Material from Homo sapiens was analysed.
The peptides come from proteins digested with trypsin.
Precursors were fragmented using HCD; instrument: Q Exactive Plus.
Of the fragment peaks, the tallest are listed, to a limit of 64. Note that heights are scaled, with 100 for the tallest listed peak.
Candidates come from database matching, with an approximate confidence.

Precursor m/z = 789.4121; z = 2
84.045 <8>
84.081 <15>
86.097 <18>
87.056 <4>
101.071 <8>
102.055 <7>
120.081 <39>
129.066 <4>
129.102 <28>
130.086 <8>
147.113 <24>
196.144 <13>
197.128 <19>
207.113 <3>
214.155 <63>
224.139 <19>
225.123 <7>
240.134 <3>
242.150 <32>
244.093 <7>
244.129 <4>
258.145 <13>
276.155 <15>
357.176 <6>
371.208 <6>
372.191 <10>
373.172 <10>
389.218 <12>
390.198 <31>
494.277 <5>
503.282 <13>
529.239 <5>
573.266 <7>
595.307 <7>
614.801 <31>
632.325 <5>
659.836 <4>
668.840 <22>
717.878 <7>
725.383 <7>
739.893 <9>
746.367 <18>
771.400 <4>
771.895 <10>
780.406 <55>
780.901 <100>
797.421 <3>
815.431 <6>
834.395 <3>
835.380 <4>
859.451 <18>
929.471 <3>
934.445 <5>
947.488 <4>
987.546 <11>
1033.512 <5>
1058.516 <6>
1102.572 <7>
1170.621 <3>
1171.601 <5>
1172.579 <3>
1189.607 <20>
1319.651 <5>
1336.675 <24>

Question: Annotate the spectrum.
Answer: 84.045 [imm. E-H2O], 84.081 [imm. K-NH3], 86.097 [imm. L/I], 87.056 [imm. N], 101.071 [a1], 102.055 [imm. E], 120.081 [imm. F], 129.102 [y1-H2O], 130.086 [y1-NH3], 147.113 [y1], 214.155 [a2], 224.139 [b2-H2O], 225.123 [b2-NH3], 242.150 [b2], 244.093 [internal-NE], 244.129 [internal-DK], 258.145 [y2-H2O], 276.155 [y2], 357.176 [internal-LNE], 371.208 [b3-H2O], 372.191 [b3-NH3], 373.172 [y3-NH3], 389.218 [b3], 390.198 [y3], 494.277 [y8 2+], 503.282 [y4], 573.266 [b5-H2O], 595.307 [y10 2+], 632.325 [y5], 659.836 [y11-H2O 2+], 668.840 [y11 2+], 725.383 [y12 2+], 746.367 [y6], 780.406 [parent-H2O 2+], 780.901 [parent-NH3 2+], 815.431 [b7-NH3], 859.451 [y7], 929.471 [b8-NH3], 987.546 [y8], 1058.516 [b9-NH3], 1102.572 [y9], 1170.621 [b10-H2O], 1171.601 [b10-NH3], 1172.579 [y10-NH3], 1189.607 [y10], 1319.651 [y11-NH3], 1336.675 [y11]

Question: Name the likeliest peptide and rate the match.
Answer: QLFSDKLNEINEK
Estimated confidence: firm

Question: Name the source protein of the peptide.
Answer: Carbamoyl-phosphate synthase [ammonia], mitochondrial (CPS1, P31327), residues 548 to 560.

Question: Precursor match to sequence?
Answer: Theoretical m/z = 789.4121, thus error = 0.0 ppm.